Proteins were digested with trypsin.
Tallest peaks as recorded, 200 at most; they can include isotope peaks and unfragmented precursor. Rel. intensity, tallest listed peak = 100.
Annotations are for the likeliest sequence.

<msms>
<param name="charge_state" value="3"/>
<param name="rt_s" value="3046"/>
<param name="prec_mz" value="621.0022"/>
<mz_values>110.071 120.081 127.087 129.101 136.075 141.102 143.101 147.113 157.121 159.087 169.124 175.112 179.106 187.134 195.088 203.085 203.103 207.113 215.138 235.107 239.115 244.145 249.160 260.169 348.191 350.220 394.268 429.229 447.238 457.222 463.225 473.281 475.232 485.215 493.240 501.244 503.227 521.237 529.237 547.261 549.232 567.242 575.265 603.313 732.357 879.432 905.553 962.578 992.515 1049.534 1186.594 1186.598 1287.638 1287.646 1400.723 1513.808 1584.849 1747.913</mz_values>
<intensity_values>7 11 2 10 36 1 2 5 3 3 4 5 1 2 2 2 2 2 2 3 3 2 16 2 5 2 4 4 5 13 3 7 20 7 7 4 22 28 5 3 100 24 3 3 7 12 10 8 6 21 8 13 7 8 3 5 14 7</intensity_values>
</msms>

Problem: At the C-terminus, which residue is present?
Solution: That is arginine (R).

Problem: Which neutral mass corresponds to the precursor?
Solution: Mass (neutral) 1859.985 Da, computed as (m/z − 1.00728) × 3.

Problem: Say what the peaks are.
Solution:
y4 473.281
y7 +SGD 732.357
y8 +F 879.432
y9 +I 992.515
y10 +G 1049.534
y11 +H 1186.598
y12 +T 1287.646
y13 +I 1400.723
y14 +L 1513.808
y15 +A 1584.849
y16 +Y 1747.913
b3 +IYA 348.191
a2 249.160
H immonium 110.071
F immonium 120.081
Y immonium 136.075

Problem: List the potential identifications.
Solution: IYALITHGIFSGDALNR - very high

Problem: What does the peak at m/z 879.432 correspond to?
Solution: That peak, m/z 879.432, is y8: the last 8 residues (FSGDALNR), charge 1+.

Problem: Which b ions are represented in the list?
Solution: b3.

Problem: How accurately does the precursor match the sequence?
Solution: Theoretical m/z = 621.0037, thus error = -2.5 ppm.

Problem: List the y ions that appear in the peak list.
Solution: y4, y7, y8, y9, y10, y11, y12, y13, y14, y15 and y16.